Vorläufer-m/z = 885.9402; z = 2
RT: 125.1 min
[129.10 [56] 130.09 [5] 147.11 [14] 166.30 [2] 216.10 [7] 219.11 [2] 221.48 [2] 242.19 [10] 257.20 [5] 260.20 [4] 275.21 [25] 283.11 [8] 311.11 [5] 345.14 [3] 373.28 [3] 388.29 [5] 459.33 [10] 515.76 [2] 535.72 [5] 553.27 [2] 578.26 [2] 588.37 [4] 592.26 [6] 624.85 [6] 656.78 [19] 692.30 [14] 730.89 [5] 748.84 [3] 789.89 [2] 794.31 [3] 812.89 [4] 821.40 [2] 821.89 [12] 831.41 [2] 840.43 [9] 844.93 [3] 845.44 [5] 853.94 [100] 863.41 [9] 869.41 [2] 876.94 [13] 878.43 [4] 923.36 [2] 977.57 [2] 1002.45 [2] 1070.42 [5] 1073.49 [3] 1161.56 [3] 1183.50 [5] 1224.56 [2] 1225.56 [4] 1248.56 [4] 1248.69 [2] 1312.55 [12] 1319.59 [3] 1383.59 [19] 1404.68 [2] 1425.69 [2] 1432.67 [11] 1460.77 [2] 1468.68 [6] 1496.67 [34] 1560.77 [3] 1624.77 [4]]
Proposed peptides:
  M[Oxidation]YPDRDEFLEALKK (almost certain)
Chemical formula: C79H123N19O25S
Precursor mass error: +0.0 ppm
Neutral mass: 1769.866 Da
Order not fixed by the main ion series: M1-Y2, P3-D4, R5-D6
Fragment annotation: 129.10 -> y1-H2O+ | 130.09 -> y1-NH3+ | 147.11 -> y1+ | 242.19 -> LK internal | 257.20 -> y2-H2O+ | 275.21 -> y2+ | 283.11 -> a2+ | 311.11 -> b2+ | 388.29 -> y3+ | 459.33 -> y4+ | 535.72 -> b8++ | 588.37 -> y5+ | 592.26 -> b9++ | 624.85 -> y10++ | 656.78 -> b10++ | 692.30 -> b11++ | 730.89 -> y12++ | 748.84 -> b12++ | 794.31 -> b6+ | 812.89 -> b13++ | 853.94 -> p-CH4SO++ | 876.94 -> p-H2O++ | 923.36 -> b7+ | 977.57 -> y8+ | 1070.42 -> b8+ | 1183.50 -> b9+ | 1248.56 -> b10-CH4SO+ | 1248.69 -> y10+ | 1312.55 -> b10+ | 1319.59 -> b11-CH4SO+ | 1383.59 -> b11+ | 1432.67 -> b12-CH4SO+ | 1460.77 -> y12+ | 1468.68 -> a12+ | 1496.67 -> b12+ | 1560.77 -> b13-CH4SO+ | 1624.77 -> b13+

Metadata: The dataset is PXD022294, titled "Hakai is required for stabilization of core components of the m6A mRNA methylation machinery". The analysed material came from Drosophila melanogaster. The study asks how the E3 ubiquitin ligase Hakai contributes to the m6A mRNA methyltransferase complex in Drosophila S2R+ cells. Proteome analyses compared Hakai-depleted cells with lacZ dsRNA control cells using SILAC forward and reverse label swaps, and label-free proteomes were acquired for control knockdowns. Sample details: strain: S2R+; material: cells; genotype: control knockdown (lacZ dsRNA). Digested with trypsin. Instrument used: Q Exactive Plus. Fragmentation used: HCD.